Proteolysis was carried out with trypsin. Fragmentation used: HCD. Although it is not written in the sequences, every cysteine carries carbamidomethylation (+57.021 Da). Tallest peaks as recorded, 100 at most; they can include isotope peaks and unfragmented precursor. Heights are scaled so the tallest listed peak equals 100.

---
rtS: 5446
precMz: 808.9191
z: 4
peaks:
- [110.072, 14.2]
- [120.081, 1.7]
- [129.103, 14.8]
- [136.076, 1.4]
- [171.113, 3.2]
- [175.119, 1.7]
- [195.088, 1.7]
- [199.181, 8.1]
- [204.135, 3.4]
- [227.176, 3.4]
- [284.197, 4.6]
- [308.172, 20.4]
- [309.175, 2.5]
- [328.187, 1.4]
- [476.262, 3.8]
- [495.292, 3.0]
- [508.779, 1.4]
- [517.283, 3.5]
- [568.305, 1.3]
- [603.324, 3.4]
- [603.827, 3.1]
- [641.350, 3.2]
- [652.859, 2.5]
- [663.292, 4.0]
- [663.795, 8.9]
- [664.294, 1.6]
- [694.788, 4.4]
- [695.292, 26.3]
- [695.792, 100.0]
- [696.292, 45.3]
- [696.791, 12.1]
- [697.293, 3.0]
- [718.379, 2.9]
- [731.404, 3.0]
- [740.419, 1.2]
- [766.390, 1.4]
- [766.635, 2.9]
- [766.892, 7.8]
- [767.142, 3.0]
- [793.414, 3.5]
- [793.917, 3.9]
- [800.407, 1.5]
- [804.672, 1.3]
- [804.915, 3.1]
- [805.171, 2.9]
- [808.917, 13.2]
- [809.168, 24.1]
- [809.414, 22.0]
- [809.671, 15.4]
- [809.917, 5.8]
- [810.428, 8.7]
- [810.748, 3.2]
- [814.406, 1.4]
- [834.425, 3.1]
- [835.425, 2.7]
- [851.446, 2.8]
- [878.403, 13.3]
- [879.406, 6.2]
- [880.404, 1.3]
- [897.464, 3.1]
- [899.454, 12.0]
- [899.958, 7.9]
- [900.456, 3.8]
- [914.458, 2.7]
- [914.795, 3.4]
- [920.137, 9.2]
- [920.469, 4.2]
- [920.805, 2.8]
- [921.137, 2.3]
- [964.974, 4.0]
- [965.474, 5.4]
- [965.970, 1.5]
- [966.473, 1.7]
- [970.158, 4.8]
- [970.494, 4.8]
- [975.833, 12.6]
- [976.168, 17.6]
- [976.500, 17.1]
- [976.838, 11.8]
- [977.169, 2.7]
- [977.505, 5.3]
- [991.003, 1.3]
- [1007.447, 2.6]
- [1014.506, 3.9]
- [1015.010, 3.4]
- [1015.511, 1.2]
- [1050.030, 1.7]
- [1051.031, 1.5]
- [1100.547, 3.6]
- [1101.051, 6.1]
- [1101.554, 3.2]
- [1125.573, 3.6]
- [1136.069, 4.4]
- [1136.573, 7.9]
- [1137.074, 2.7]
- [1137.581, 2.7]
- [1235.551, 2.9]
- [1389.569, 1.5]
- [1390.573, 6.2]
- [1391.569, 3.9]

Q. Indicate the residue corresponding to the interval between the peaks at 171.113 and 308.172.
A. Taking the difference yields 137.059, in agreement with histidine (H), residue mass 137.059.

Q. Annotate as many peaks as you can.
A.
- 204.135: y2 +GK
- 495.292: y4 +YK
- 897.464: y8
- 1125.573: y10 +DI
- 793.414: y14^2
- 899.454: y16^2 +PD
- 964.974: y17^2 +M
- 1014.506: y18^2 +V
- 1050.030: y19^2 +A
- 1100.547: y20^2 +T
- 1136.069: y21^2 +A
- 800.407: y22^3 +K
- 975.833: y27^3
- 766.390: y28^4 +H
- 171.113: b2 +IG
- 308.172: b3 +H
- 476.262: b5 +PA
- 834.425: b8 +PNF
- 517.283: b10^2 +KA
- 603.324: b12^2 +TA
- 652.859: b13^2 +V
- 718.379: b14^2 +M
- 129.103: y1-H2O
- 808.917: precursor^4
- 110.072: H immonium
- 120.081: F immonium
- 136.076: Y immonium
- 309.175: b3 13C
- 603.827: b12^2 13C
- 766.635: y28^4 13C
- 766.892: y28^4 13C2
- 767.142: y28^4 13C3
- 793.917: y14^2 13C
- 809.168: precursor^4 13C
- 809.414: precursor^4 13C2
- 809.671: precursor^4 13C3
- 835.425: b8 13C
- 899.958: y16^2 13C
- 900.456: y16^2 13C2
- 965.474: y17^2 13C
- 965.970: y17^2 13C2
- 966.473: y17^2 13C3
- 976.168: y27^3 13C
- 976.500: y27^3 13C2
- 976.838: y27^3 13C3
- 1015.010: y18^2 13C
- 1015.511: y18^2 13C2
- 1101.051: y20^2 13C
- 1101.554: y20^2 13C2
- 1136.573: y21^2 13C
- 1137.074: y21^2 13C2
- 1137.581: y21^2 13C3

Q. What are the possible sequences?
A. IGHPAPNFKATAVMPDGQFKDISLSDYKGK [99%]